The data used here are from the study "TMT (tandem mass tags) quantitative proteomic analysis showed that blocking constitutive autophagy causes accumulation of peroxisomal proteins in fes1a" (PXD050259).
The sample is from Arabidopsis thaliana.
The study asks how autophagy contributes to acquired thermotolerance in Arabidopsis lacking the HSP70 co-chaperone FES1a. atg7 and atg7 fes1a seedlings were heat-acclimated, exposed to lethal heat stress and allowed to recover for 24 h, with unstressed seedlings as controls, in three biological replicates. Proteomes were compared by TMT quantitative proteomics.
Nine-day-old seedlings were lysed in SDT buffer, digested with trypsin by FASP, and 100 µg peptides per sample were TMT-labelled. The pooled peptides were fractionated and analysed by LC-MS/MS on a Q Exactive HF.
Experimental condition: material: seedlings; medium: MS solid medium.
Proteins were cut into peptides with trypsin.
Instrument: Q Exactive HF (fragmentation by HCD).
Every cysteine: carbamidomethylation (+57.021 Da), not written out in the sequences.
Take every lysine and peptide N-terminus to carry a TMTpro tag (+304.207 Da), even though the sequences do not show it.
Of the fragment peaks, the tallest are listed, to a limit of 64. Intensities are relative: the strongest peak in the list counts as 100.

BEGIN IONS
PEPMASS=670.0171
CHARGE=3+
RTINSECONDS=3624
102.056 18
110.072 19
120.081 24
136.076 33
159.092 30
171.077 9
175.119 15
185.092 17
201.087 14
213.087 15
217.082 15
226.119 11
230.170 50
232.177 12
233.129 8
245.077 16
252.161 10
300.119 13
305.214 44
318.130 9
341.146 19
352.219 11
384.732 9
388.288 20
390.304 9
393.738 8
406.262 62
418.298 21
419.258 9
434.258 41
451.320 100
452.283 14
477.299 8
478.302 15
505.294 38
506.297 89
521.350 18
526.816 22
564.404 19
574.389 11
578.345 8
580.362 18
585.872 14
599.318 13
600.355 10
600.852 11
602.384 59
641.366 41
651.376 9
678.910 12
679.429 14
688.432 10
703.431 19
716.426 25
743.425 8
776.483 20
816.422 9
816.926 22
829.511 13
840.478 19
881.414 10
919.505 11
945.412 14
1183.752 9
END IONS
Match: FM[Oxidation]CADVTSPDLK
Chance of being right: 99%
Mods: oxidation on M2
Monoisotopic mass: 2007.0302 Da
Precursor error: -0.4 ppm
Explained intensity: 21%
Bonds covered: 7 of 11
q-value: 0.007
Measured neutral mass: 2007.029 Da
Order taken from the database: C3-D5, V6-S8
Ion assignments: 451.320 [y1 +K]; 564.404 [y2 +L]; 679.429 [y3 +D]; 776.483 [y4 +P]; 452.283 [b1 +F]; 599.318 [b2 +M[Oxidation]]; 945.412 [b5 +CAD]; 881.414 [b5-64]; 120.081 [Imm-F]; 305.214 [whole tag]
Likely interfering peptide: NSPILPQDPYEK, 3+, precursor 670.38. Ions: 580.362 [y2]; 716.426 [b4]; 743.425 [y3]; 829.511 [b5]; 840.478 [y4]